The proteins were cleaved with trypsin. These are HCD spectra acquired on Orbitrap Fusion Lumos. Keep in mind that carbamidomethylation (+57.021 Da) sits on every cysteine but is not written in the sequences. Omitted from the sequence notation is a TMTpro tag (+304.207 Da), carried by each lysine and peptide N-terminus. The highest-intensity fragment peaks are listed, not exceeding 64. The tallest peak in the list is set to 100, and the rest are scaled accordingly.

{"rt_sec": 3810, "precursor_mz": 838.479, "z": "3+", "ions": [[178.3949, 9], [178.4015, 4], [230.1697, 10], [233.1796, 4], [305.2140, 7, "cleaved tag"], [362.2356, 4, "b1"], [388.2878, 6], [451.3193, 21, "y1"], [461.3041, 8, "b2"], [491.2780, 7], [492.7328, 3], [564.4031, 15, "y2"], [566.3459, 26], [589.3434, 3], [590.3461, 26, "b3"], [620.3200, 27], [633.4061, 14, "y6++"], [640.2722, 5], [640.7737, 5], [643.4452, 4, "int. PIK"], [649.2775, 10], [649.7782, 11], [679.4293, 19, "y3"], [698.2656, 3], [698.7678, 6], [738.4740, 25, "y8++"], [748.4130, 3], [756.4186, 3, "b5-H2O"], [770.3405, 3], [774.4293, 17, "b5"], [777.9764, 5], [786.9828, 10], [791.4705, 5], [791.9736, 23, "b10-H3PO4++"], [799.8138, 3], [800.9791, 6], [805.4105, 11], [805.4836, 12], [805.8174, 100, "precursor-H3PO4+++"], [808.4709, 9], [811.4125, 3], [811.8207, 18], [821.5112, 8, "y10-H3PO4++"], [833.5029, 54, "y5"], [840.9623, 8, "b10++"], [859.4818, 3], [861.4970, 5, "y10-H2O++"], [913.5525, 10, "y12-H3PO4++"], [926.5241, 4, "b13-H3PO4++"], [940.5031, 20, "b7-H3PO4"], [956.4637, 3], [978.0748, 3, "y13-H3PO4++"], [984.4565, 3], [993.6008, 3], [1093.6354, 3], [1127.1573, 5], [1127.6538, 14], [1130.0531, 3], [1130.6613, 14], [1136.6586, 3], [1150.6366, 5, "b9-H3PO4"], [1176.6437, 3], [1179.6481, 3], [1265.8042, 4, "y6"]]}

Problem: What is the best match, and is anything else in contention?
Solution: GVEPSPS(ph)PIKPGDIK
Posterior probability: 99%

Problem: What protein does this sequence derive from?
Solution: Ubiquitin recognition factor in ER-associated degradation protein 1 (UFD1, Q92890), residues 241 to 255.